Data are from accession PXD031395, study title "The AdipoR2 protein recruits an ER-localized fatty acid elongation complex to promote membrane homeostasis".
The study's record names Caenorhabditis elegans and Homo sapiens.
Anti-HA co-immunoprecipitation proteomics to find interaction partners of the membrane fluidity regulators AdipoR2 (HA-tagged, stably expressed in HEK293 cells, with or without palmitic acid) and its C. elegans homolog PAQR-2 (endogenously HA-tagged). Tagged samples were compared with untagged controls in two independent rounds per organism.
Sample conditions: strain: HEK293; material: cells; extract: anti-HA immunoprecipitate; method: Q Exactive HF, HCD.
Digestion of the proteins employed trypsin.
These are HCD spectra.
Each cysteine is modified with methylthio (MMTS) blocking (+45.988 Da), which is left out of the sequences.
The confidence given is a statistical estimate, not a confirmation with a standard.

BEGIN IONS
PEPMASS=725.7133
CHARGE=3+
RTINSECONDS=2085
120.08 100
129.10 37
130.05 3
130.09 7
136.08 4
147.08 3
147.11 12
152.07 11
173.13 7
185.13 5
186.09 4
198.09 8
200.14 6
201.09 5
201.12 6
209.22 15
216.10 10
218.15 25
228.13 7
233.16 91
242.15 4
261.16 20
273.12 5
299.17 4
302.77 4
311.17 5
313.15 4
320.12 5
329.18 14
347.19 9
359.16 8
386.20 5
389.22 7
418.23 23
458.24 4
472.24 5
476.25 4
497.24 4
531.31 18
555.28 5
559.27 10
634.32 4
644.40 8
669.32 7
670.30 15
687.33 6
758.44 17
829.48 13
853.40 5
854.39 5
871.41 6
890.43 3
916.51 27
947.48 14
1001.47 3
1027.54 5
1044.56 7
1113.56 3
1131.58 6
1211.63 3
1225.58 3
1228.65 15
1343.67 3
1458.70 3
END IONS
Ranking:
#1 FIQSLKDDPSQSANLLAEAK | high
Mods: none
Precursor mass error: -1.8 ppm
Matched intensity: 80%
Bond coverage: 16 of 19
From protein: Immunoglobulin G-binding protein A (spa, P38507)
Taxon: Staphylococcus aureus
Neutral mass: 2174.118 Da
Peptide ends: one end was not made by the enzyme
What each peak is: 120.08 is immonium F | 129.10 is y1-H2O | 130.09 is y1-NH3 | 147.11 is y1 | 185.13 is int. LA | 186.09 is int. AN | 198.09 is int. QS-H2O | 200.14 is y2-H2O | 201.09 is int. AE | 201.12 is y2-NH3 | 216.10 is int. QS | 218.15 is y2 | 228.13 is int. NL | 233.16 is a2 | 242.15 is int. IQ | 261.16 is b2 | 273.12 is int. SAN | 299.17 is int. ANL | 313.15 is int. PSQ | 329.18 is y3-H2O | 347.19 is y3 | 359.16 is int. KDD | 386.20 is int. SANL | 389.22 is b3 | 418.23 is y4 | 458.24 is b4-H2O | 472.24 is int. LKDD | 476.25 is b4 | 531.31 is y5 | 644.40 is y6 | 758.44 is y7 | 829.48 is y8 | 916.51 is y9 | 947.48 is b8 | 1027.54 is y10-NH3 | 1044.56 is y10 | 1113.56 is b10-H2O | 1211.63 is y12-NH3 | 1228.65 is y12 | 1343.67 is y13 | 1458.70 is y14